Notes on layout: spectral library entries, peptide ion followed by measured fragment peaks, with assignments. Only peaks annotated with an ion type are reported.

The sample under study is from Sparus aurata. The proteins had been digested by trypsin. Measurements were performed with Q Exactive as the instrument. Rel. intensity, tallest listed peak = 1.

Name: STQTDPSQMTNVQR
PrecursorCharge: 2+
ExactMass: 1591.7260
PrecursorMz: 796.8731
mz: [161.091, 171.075, 175.118, 189.086, 299.133, 303.176, 313.149, 315.164, 317.143, 327.129, 345.139, 400.181, 402.243, 428.175, 515.208, 516.286, 530.762, 533.219, 617.333, 693.819, 694.325, 748.374, 876.432, 963.462, 1060.515, 1175.542, 1276.590]
y: [0.036, 0.159, 0.121, 0.042, 0.118, 0.085, 0.066, 0.074, 0.047, 0.078, 0.105, 0.042, 0.029, 0.051, 0.091, 0.039, 0.063, 0.032, 0.107, 0.064, 0.070, 0.191, 0.071, 0.105, 1.000, 0.209, 0.160]
ion: ["a2+", "b2-H2O+", "y1+", "b2+", "b3-H2O+", "y2+", "int PSQ", "int TNV", "b3+", "int QTD-H2O", "int QTD", "b4-H2O+", "y3+", "int DPSQ", "b5-H2O+", "y4+", "y9++", "b5+", "y5+", "y12-H2O++", "y12-H2O++ isotope", "y6+", "y7+", "y8+", "y9+", "y10+", "y11+"]
Reliability: 99%

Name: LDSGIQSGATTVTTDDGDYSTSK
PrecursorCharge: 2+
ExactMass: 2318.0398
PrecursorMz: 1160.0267
mz: [231.060, 234.142, 242.148, 258.143, 298.136, 316.147, 335.191, 345.174, 355.159, 373.170, 386.201, 422.222, 458.258, 486.255, 585.285, 614.312, 757.334, 829.401, 872.360, 908.391, 987.382, 1088.429, 1151.020, 1189.478, 1288.546, 1389.600, 1490.638, 1561.673, 1618.688, 1705.728, 1816.764, 1833.791]
y: [0.185, 0.131, 0.130, 0.304, 0.114, 0.126, 0.210, 0.161, 0.281, 0.473, 0.209, 0.281, 0.362, 0.197, 0.370, 0.209, 0.422, 0.140, 0.317, 0.142, 0.329, 0.329, 0.216, 1.000, 0.520, 0.574, 0.633, 0.337, 0.544, 0.732, 0.247, 0.150]
ion: ["int DD", "y2+", "int IQ", "int SGI", "b3-H2O+", "b3+", "y3+", "a4+", "b4-H2O+", "b4+", "int SGIQ", "y4+", "a5+", "b5+", "y5+", "b6+", "y7+", "b9+", "y8+", "y18-H2O++", "y9+", "y10+", "precursor-H2O++", "y11+", "y12+", "y13+", "y14+", "y15+", "y16+", "y17+", "y18-NH3+", "y18+"]
Reliability: 99%

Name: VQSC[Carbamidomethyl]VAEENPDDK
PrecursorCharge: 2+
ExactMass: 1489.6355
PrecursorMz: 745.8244
mz: [129.102, 130.086, 133.042, 147.112, 198.086, 200.138, 201.086, 211.106, 213.085, 216.097, 228.133, 244.092, 248.068, 260.105, 262.138, 298.138, 315.164, 328.112, 347.136, 377.164, 442.153, 456.206, 457.183, 474.217, 475.192, 574.258, 588.259, 687.283, 687.782, 717.300, 846.342, 917.378, 1016.446, 1176.465, 1245.494, 1246.484, 1263.509, 1374.535]
y: [0.086, 0.063, 0.058, 0.153, 0.049, 0.108, 0.066, 0.381, 0.062, 0.070, 1.000, 0.062, 0.244, 0.079, 0.332, 0.055, 0.179, 0.113, 0.137, 0.094, 0.065, 0.175, 0.086, 0.932, 0.100, 0.081, 0.379, 0.069, 0.079, 0.274, 0.322, 0.870, 0.220, 0.123, 0.054, 0.060, 0.697, 0.074]
ion: ["y1-H2O+", "y1-NH3+", "immonium C(cam)", "y1+", "int QS-H2O", "a2+", "int AE", "b2-NH3+", "int PD", "int QS", "b2+", "int EN", "int SC[Carbamidomethyl]", "int C[Carbamidomethyl]V", "y2+", "b3-NH3+", "b3+", "int PDD", "int SC[Carbamidomethyl]V", "y3+", "int NPDD", "y4-H2O+", "b4-H2O+", "y4+", "b4+", "b5+", "y5+", "y12-H2O++", "y12-H2O++ isotope", "y6+", "y7+", "y8+", "y9+", "y10+", "y11-H2O+", "y11-NH3+", "y11+", "y12-NH3+"]
Reliability: 99%

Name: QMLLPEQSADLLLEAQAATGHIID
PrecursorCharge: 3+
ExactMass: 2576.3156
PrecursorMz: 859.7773
mz: [229.117, 232.109, 247.127, 260.105, 296.134, 308.170, 345.193, 355.159, 355.178, 356.161, 367.172, 373.188, 409.217, 468.262, 486.272, 497.269, 554.290, 628.253, 655.336, 712.366, 726.373, 797.410, 840.427, 908.440, 909.446, 925.464, 996.504, 1095.500, 1113.516, 1125.547, 1208.595, 1226.604, 1238.633, 1339.691]
y: [0.158, 0.138, 0.143, 0.854, 0.218, 0.207, 0.270, 0.355, 0.162, 0.494, 0.151, 1.000, 0.249, 0.239, 0.490, 0.166, 0.174, 0.825, 0.246, 0.129, 0.286, 0.282, 0.155, 0.124, 0.132, 0.177, 0.272, 0.184, 0.600, 0.328, 0.145, 0.353, 0.268, 0.172]
ion: ["y2-H2O+", "a2+", "y2+", "b2+", "int TGH", "int GHI", "a3+", "int PEQ", "b3-H2O+", "b3-NH3+", "int ATGH", "b3+", "int TGHI", "b4-H2O+", "b4+", "y4+", "y5+", "int PEQSAD", "y6+", "b6+", "y7+", "y8+", "b7+", "y9-NH3+", "b8-H2O+", "y9+", "y10+", "b10-H2O+", "b10+", "y11+", "b11-H2O+", "b11+", "y12+", "b12+"]
Reliability: 99%

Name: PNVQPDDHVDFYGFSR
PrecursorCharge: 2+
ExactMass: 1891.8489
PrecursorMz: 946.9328
mz: [136.075, 175.118, 184.107, 185.092, 212.102, 213.086, 214.118, 283.174, 311.170, 411.232, 422.201, 439.228, 465.173, 466.238, 629.301, 727.817, 776.370, 782.841, 783.337, 891.396, 903.392, 937.921, 990.467, 1127.521, 1242.548, 1357.579, 1437.600, 1454.625, 1565.651, 1681.747]
y: [0.126, 0.172, 0.083, 0.058, 0.806, 0.064, 0.109, 0.063, 0.583, 0.067, 0.077, 0.265, 0.080, 0.105, 0.054, 0.202, 0.342, 0.119, 0.150, 0.227, 0.051, 0.063, 0.133, 0.373, 0.137, 0.087, 0.065, 1.000, 0.102, 0.072]
ion: ["immonium Y", "y1+", "a2+", "int PD-CO", "b2+", "int PD", "int NV", "a3+", "b3+", "a4+", "b4-NH3+", "b4+", "int PDDH", "y4+", "y5+", "y12++", "y6+", "y13-H2O++", "y13-NH3++", "y7+", "b8+", "precursor-H2O++", "y8+", "y9+", "y10+", "y11+", "y12-NH3+", "y12+", "y13-NH3+", "y14+"]
Reliability: 99%

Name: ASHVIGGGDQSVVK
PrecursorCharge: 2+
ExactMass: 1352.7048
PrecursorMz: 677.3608
mz: [101.071, 101.107, 110.071, 129.102, 130.086, 147.112, 171.148, 199.143, 209.139, 225.097, 228.170, 237.134, 246.180, 268.139, 270.180, 278.124, 296.134, 324.165, 367.207, 377.191, 395.202, 432.280, 480.292, 505.234, 508.286, 543.312, 560.338, 565.304, 598.323, 732.385, 789.406, 794.376, 846.428, 894.444, 922.431, 959.510, 991.448, 1009.461, 1058.580]
y: [0.118, 0.034, 0.481, 0.692, 0.183, 0.249, 0.047, 0.040, 0.086, 0.107, 0.068, 0.173, 0.108, 0.031, 0.043, 0.226, 1.000, 0.041, 0.179, 0.034, 0.573, 0.054, 0.037, 0.046, 0.123, 0.032, 0.090, 0.046, 0.119, 0.040, 0.068, 0.047, 0.506, 0.033, 0.031, 0.625, 0.052, 0.033, 0.175]
ion: ["immonium Q", "immonium K", "immonium H", "y1-H2O+", "y1-NH3+", "y1+", "int VV-CO", "int VV", "int HV-CO", "int SH", "y2-H2O+", "int HV", "y2+", "a3+", "int VIG", "b3-H2O+", "b3+", "int SHV", "a4+", "b4-H2O+", "b4+", "y4+", "a5+", "b11++", "b5+", "y5-NH3+", "y5+", "b6+", "y12++", "y7+", "y8+", "b9+", "y9+", "a10+", "b10+", "y10+", "b11-H2O+", "b11+", "y11+"]
Reliability: 99%